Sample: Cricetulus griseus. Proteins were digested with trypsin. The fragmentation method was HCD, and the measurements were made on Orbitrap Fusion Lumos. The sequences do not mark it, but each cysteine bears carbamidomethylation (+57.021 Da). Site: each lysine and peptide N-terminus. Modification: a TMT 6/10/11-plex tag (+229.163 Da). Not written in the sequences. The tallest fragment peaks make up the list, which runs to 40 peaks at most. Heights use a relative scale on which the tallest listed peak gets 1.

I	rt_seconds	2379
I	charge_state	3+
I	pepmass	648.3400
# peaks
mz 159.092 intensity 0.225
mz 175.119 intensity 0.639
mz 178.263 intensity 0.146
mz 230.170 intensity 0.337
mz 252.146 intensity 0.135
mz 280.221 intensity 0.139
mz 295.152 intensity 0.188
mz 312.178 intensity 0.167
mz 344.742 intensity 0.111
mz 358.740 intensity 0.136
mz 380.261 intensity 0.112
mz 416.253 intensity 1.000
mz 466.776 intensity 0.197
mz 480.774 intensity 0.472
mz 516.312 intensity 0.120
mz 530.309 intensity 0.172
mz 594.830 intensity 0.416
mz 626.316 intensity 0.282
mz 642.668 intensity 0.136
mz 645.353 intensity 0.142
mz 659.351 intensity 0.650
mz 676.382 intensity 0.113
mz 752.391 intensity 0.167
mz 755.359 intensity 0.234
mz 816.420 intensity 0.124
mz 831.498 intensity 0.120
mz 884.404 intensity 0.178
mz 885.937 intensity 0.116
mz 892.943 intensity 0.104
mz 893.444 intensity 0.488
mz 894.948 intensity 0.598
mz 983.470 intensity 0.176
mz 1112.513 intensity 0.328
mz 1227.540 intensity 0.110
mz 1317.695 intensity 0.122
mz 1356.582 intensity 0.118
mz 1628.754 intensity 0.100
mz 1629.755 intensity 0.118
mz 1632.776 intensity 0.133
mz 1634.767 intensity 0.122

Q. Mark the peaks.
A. 159.092 -> Imm-W; 175.119 -> y1; 230.170 -> cleaved tag; 295.152 -> y2-17; 312.178 -> y2; 358.740 -> b2(2+); 416.253 -> b3(2+); 480.774 -> b4(2+); 530.309 -> b5(2+); 594.830 -> b6(2+); 626.316 -> y4; 642.668 -> precursor-17(3+); 659.351 -> b7(2+); 752.391 -> b8(2+); 755.359 -> y5; 816.420 -> b9(2+); 831.498 -> b3; 884.404 -> y6; 983.470 -> y7; 1112.513 -> y8; 1227.540 -> y9; 1317.695 -> b7; 1356.582 -> y10

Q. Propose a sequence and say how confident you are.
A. KEDEVEEWQHR (prob. 99%)

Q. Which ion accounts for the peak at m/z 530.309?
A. The peak at m/z 530.309 is b5(2+): the first 5 residues (KEDEV), charge 2+.

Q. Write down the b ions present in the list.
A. b2, b3, b4, b5, b6, b7, b8 and b9.

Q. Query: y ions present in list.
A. y1, y2, y4, y5, y6, y7, y8, y9 and y10.